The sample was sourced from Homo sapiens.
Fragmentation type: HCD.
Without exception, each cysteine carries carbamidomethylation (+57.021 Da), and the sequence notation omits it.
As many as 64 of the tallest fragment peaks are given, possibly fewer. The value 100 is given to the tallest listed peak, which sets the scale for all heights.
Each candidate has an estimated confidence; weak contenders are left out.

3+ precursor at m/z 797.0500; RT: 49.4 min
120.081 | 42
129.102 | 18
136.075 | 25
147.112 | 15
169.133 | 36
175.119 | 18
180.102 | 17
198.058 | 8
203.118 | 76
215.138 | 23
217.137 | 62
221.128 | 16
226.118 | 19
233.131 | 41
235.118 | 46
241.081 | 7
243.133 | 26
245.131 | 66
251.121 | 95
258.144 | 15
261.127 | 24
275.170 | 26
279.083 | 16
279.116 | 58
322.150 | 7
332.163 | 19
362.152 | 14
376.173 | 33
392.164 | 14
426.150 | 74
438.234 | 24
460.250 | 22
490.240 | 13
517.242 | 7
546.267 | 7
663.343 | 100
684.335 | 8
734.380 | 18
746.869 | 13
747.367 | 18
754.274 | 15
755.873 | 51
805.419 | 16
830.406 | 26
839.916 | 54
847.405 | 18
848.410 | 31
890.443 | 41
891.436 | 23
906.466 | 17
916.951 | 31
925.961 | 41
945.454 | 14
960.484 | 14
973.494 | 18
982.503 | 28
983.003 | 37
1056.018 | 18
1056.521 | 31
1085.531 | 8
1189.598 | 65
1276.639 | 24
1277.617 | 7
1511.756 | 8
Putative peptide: FMM[Oxidation]IATPAPHSPWTAAPQYQK
ID confidence: secure, 99%
Could also be: none
Mods: oxidation on M3
Molecular formula: C110H161N27O29S2
Monoisotopic mass: 2388.1395 Da
Precursor mass error: -4.7 ppm
Bond coverage: 15 of 20
Source protein: N-acetylglucosamine-6-sulfatase (GNS, P15586)
Location: 226-246
Neutral mass: 2388.128 Da
Order not fixed by the main ion series: F1-M2, P7-A8, P9-H10, P12-W13, P17-Q18
Ions assigned:
120.081 | 42 "F immonium"
129.102 | 18 "y1-H2O"
136.075 | 25 "Y immonium"
147.112 | 15 "y1"
169.133 | 36 "unassigned"
175.119 | 18 "unassigned"
180.102 | 17 "unassigned"
198.058 | 8 "unassigned"
203.118 | 76 "unassigned"
215.138 | 23 "unassigned"
217.137 | 62 "unassigned"
221.128 | 16 "unassigned"
226.118 | 19 "internal-PQ"
233.131 | 41 "internal-M[Oxidation]I-CO"
235.118 | 46 "internal-PH"
241.081 | 7 "unassigned"
243.133 | 26 "unassigned"
245.131 | 66 "unassigned"
251.121 | 95 "a2"
258.144 | 15 "y2-NH3"
261.127 | 24 "internal-M[Oxidation]I"
275.170 | 26 "y2"
279.083 | 16 "internal-MM[Oxidation]"
279.116 | 58 "b2"
322.150 | 7 "internal-PHS"
332.163 | 19 "internal-M[Oxidation]IA"
362.152 | 14 "b3-CH4SO"
376.173 | 33 "unassigned"
392.164 | 14 "internal-MM[Oxidation]I"
426.150 | 74 "b3"
438.234 | 24 "y3"
460.250 | 22 "unassigned"
490.240 | 13 "internal-PAPHS"
517.242 | 7 "internal-PQYQ"
546.267 | 7 "unassigned"
663.343 | 100 "y5"
684.335 | 8 "unassigned"
734.380 | 18 "y6"
746.869 | 13 "y13-H2O^2+"
747.367 | 18 "y13-NH3^2+"
754.274 | 15 "unassigned"
755.873 | 51 "y13^2+"
805.419 | 16 "y7"
830.406 | 26 "unassigned"
839.916 | 54 "y15^2+"
847.405 | 18 "unassigned"
848.410 | 31 "unassigned"
890.443 | 41 "y16^2+"
891.436 | 23 "unassigned"
906.466 | 17 "y8"
916.951 | 31 "y17-H2O^2+"
925.961 | 41 "y17^2+"
945.454 | 14 "unassigned"
960.484 | 14 "unassigned"
973.494 | 18 "y18-H2O^2+"
982.503 | 28 "y18^2+"
983.003 | 37 "y18^2+ iso1"
1056.018 | 18 "y19^2+"
1056.521 | 31 "y19^2+ iso1"
1085.531 | 8 "unassigned"
1189.598 | 65 "y10"
1276.639 | 24 "y11"
1277.617 | 7 "unassigned"
1511.756 | 8 "unassigned"